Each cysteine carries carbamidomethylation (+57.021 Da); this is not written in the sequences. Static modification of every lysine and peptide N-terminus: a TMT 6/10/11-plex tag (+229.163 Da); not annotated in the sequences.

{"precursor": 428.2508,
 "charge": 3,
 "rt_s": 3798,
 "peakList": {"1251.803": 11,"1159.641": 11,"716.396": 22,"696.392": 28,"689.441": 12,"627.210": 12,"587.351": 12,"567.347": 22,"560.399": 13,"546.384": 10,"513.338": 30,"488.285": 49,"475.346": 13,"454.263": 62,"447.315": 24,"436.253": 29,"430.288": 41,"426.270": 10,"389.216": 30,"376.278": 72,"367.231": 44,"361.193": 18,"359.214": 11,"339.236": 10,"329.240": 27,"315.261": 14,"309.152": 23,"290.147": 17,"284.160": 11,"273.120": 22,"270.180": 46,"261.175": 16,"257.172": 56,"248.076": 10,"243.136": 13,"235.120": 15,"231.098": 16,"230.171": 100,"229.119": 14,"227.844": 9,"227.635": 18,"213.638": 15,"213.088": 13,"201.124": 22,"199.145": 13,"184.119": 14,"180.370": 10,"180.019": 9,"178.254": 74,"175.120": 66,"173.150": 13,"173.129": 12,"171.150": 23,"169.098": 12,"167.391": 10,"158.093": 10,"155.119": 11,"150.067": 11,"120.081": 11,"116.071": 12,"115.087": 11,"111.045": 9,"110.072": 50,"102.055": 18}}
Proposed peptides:
1) HSIEVVVDR (0.99)
Modified residues: only the fixed ones
Molecular formula: C53[13C]4H96N15[15N]O17
Monoisotopic mass: 1281.7244 Da
Backbone bonds with an ion: 8 of 8
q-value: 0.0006
Protein match: UvrABC system protein A (uvrA, B8FYX7)
Position in protein: 200-208
Neutral mass: 1281.731 Da
Stretches of unproven order: none
Explained peaks: 102.055 immonium E, 110.072 immonium H, 158.093 y1-NH3, 175.120 y1, 184.119 b1²⁺, 227.635 b2²⁺, 230.171 cleaved tag, 273.120 y2-NH3, 290.147 y2, 339.236 a1, 367.231 b1, 389.216 y3, 426.270 a2, 436.253 b2-H2O, 454.263 b2, 488.285 y4, 567.347 b3, 587.351 y5, 696.392 b4, 716.396 y6

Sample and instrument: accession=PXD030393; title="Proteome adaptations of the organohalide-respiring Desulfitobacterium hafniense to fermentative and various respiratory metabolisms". Biological source: Desulfitobacterium hafniense DCB-2. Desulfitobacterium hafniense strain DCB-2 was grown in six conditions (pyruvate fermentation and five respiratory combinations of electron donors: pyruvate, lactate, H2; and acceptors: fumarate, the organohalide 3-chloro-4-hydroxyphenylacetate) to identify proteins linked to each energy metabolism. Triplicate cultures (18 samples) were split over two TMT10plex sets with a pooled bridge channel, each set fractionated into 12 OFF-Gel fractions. Recorded for this sample: strain: DCB-2; material: cells; extract: OFF-Gel peptide fraction; fraction: 03. For digestion, trypsin was used. The measurements used Orbitrap Fusion Lumos as the mass spectrometer and HCD for fragmentation.